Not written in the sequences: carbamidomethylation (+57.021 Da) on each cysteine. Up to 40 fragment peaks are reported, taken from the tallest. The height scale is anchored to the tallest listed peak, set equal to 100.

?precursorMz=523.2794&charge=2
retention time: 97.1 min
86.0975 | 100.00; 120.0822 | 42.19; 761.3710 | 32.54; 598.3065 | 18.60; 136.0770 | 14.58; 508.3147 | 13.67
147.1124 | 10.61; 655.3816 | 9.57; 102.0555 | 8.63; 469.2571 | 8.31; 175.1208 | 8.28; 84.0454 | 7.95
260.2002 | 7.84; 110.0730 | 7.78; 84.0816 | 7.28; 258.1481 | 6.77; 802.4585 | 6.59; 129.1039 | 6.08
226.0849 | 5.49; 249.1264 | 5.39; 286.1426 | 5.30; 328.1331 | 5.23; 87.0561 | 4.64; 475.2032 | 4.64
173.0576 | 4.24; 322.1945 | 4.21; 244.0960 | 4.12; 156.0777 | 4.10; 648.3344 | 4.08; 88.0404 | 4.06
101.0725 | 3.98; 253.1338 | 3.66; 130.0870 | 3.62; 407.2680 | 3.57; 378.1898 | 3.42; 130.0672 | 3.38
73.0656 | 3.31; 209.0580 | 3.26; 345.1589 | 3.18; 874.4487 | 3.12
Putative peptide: ENFFTFLK (confidence 99%)
Chemical formula: C52H72N10O13
Share of listed intensity explained: 61%
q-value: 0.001
Measured neutral mass: 1044.544 Da
Specificity: one end was not made by the enzyme
Order not shown by the fragments: E1-N2
Labelled peaks: [(86.10, "imm. L/I"), (120.08, "imm. F"), (508.31, "y(4)"), (147.11, "y(1)"), (655.38, "y(5)"), (102.06, "a(1)"), (84.05, "imm. E-18"), (260.20, "y(2)"), (84.08, "imm. K-17"), (802.46, "y(6)"), (129.10, "y(1)-18"), (226.08, "b(2)-18"), (249.13, "FT internal"), (87.06, "imm. N"), (244.10, "b(2)"), (130.09, "y(1)-17"), (407.27, "y(3)")]

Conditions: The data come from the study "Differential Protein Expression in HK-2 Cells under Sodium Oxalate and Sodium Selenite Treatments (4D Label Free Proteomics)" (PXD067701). The biological material was derived from Homo sapiens. Recorded for this sample: strain: HK-2; material: cells; treatment: sodium oxalate. Proteolysis was carried out with trypsin. Instrument and fragmentation method: Q Exactive, HCD.